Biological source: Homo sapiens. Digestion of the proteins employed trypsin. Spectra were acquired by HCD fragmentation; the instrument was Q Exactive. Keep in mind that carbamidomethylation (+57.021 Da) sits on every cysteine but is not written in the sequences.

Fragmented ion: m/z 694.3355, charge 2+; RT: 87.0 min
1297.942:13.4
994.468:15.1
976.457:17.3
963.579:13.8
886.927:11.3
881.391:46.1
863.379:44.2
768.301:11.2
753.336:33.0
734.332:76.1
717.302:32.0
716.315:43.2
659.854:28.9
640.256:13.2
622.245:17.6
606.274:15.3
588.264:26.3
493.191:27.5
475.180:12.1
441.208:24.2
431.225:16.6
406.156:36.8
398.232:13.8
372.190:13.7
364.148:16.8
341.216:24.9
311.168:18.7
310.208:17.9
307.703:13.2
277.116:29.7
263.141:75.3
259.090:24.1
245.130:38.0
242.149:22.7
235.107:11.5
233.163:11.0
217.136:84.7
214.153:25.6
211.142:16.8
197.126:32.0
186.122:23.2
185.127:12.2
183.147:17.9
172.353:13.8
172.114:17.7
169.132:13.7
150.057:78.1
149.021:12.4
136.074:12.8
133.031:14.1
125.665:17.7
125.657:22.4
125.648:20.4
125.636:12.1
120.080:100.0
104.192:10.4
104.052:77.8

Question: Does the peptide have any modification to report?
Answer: No, nothing to report.

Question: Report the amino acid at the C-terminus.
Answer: Methionine (M)

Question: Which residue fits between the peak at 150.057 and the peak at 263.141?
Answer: Difference 113.084, in line with leucine or isoleucine (L/I) (residue mass 113.084).

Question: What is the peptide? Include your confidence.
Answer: QLSFEEFIMLM (confidence 99%)

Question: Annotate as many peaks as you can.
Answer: imm(F) = 120.080, y1 = 150.057, imm(M) = 104.052, b6 = 734.332, y2 = 263.141, b7 = 881.391, b7-H2O = 863.379, b6-H2O = 716.315, y2-H2O = 245.130, internal-FEE = 406.156, b6-NH3 = 717.302, internal-FE = 277.116, internal-SFEE = 493.191, b5-NH3 = 588.264, a2 = 214.153, internal-EE = 259.090, b2 = 242.149, b3-H2O = 311.168, internal-SFE = 364.148, internal-SF = 235.107

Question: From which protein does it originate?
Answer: Protein S100-A9 (S100A9, P06702), residues 73 to 83.